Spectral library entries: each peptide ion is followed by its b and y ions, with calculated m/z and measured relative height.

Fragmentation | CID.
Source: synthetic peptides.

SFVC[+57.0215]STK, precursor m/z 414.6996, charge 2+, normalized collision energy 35
[147.113,6] "y1"
[235.108,379] "b2"
[248.115,8] "y4++"
[248.160,8] "y2"
[297.649,32] "y5++"
[334.176,78] "b3"
[335.193,34] "y3"
[371.184,36] "y6++"
[494.207,12] "b4"
[495.223,221] "y4"
[581.239,3] "b5"
[594.292,999] "y5"
[682.286,9] "b6"
[741.360,9] "y6"

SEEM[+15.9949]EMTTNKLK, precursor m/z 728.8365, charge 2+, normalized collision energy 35
[217.082,80] "b2"
[260.197,148] "y2"
[346.124,143] "b3"
[388.292,144] "y3"
[418.239,28] "y7++"
[493.160,47] "b4"
[502.335,159] "y4"
[556.278,362] "y9++"
[599.242,40] "b10++"
[603.382,320] "y5"
[620.799,999] "y10++"
[622.202,134] "b5"
[655.784,72] "b11++"
[685.321,144] "y11++"
[704.430,650] "y6"
[753.243,84] "b6"
[835.471,518] "y7"
[854.291,75] "b7"
[955.338,49] "b8"
[964.513,369] "y8"
[1069.381,80] "b9"
[1111.549,209] "y9"
[1197.476,136] "b10"
[1240.591,156] "y10"
[1310.560,552] "b11"

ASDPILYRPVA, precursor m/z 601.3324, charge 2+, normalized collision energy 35
[189.123,5] "y2"
[274.103,82] "b3"
[286.176,275] "y3"
[303.174,77] "y5++"
[371.156,47] "b4"
[416.258,3] "y7++"
[442.277,516] "y4"
[458.748,14] "b8++"
[464.784,999] "y8++"
[484.240,226] "b5"
[507.274,72] "b9++"
[522.298,411] "y9++"
[556.809,427] "b10++"
[565.814,61] "y10++"
[605.341,53] "y5"
[718.425,315] "y6"
[760.388,388] "b7"
[831.509,68] "y7"
[916.489,352] "b8"
[928.561,331] "y8"
[1013.541,5] "b9"
[1043.588,54] "y9"
[1112.610,7] "b10"
[1130.620,1] "y10"

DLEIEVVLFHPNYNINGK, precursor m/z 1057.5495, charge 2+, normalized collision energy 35
[318.177,27] "y3"
[358.161,70] "b3"
[431.261,32] "y4"
[471.245,67] "b4"
[545.304,46] "y5"
[598.322,11] "b10++"
[600.288,106] "b5"
[602.299,32] "y10++"
[658.841,7] "y11++"
[699.356,246] "b6"
[708.367,130] "y6"
[708.375,130] "y12++"
[757.909,62] "y13++"
[785.401,16] "b13++"
[798.424,320] "b7"
[822.410,228] "y7"
[822.431,228] "y14++"
[842.422,16] "b14++"
[898.965,24] "b15++"
[911.508,280] "b8"
[919.463,999] "y8"
[943.494,79] "y16++"
[955.986,27] "b16++"
[984.497,54] "b17++"
[1056.522,2] "y9"
[1058.577,1] "b9"
[1195.636,366] "b10"
[1203.591,491] "y10"
[1292.688,20] "b11"
[1316.675,440] "y11"
[1406.731,36] "b12"
[1415.743,235] "y12"
[1514.811,81] "y13"
[1569.795,60] "b13"
[1643.854,56] "y14"
[1683.838,36] "b14"
[1756.938,6] "y15"
[1796.922,68] "b15"
[1885.981,1] "y16"
[1910.965,35] "b16"
[1967.986,10] "b17"

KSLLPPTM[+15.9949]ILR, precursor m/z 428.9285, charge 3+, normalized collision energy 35
[165.113,7] "b3++"
[175.119,199] "y1"
[201.147,253] "y3++"
[216.134,59] "b2"
[221.655,13] "b4++"
[270.181,93] "b5++"
[288.203,129] "y2"
[318.708,36] "b6++"
[325.189,27] "y5++"
[329.218,115] "b3"
[369.231,196] "b7++"
[373.715,48] "y6++"
[401.287,894] "y3"
[422.241,781] "y7++"
[442.302,999] "b4"
[478.784,42] "y8++"
[499.291,100] "b9++"
[535.326,56] "y9++"
[539.355,86] "b5"
[548.323,113] "y4"
[578.842,60] "y10++"
[649.370,45] "y5"
[737.456,16] "b7"
[746.423,45] "y6"
[843.476,11] "y7"
[884.491,1] "b8"
[956.560,3] "y8"

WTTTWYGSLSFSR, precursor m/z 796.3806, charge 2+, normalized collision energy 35
[262.151,54] "y2"
[288.134,49] "b2"
[377.198,28] "y7++"
[389.182,46] "b3"
[409.219,154] "y3"
[490.230,24] "b4"
[496.251,348] "y4"
[551.769,61] "y9++"
[609.336,157] "y5"
[652.817,218] "y11++"
[676.309,152] "b5"
[696.367,167] "y6"
[703.341,28] "y12++"
[753.389,972] "y7"
[839.372,178] "b6"
[896.394,46] "b7"
[916.452,999] "y8"
[983.426,41] "b8"
[1096.510,50] "b9"
[1102.532,360] "y9"
[1183.542,27] "b10"
[1203.579,166] "y10"
[1304.627,300] "y11"
[1330.610,25] "b11"
[1405.675,50] "y12"
[1417.642,30] "b12"